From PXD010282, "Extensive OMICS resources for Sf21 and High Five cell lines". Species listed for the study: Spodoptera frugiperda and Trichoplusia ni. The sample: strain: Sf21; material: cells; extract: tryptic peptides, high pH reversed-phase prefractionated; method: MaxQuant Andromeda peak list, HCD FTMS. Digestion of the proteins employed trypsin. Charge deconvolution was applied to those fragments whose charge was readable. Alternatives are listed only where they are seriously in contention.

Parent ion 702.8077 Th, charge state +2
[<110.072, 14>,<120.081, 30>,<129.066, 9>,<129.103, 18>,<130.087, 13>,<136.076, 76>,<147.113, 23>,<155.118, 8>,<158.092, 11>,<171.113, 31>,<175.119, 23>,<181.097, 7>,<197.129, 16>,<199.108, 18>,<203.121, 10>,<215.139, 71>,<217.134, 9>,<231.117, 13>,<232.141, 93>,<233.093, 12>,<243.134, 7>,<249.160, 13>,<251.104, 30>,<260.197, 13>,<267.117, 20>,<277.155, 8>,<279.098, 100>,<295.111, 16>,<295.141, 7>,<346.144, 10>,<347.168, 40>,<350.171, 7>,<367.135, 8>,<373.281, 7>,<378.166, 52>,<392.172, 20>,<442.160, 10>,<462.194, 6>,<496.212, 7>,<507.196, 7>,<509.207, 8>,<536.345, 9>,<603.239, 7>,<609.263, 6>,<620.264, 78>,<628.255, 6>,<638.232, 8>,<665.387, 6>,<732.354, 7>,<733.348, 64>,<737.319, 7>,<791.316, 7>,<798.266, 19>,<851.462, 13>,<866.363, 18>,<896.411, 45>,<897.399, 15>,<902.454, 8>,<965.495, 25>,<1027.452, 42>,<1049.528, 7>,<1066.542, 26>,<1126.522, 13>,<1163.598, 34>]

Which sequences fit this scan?
YDVMYIGTDDGR
Match confidence: 99%

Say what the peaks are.
ion	m/z
immonium Y	136.076
y1-NH3+	158.092
internal IG	171.113
y1+	175.119
internal VM-CO	203.121
internal VM	231.117
y2+	232.141
internal YI-CO	249.160
a2+	251.104
internal MY-CO	267.117
internal YI	277.155
b2+	279.098
internal MY	295.111
internal DVM	346.144
y3+	347.168
a3+	350.171
b3+	378.166
y4+	462.194
b4+	509.207
y6-NH3+	603.239
y6+	620.264
y7+	733.348
y8+	896.411
y9+	1027.452
y10+	1126.522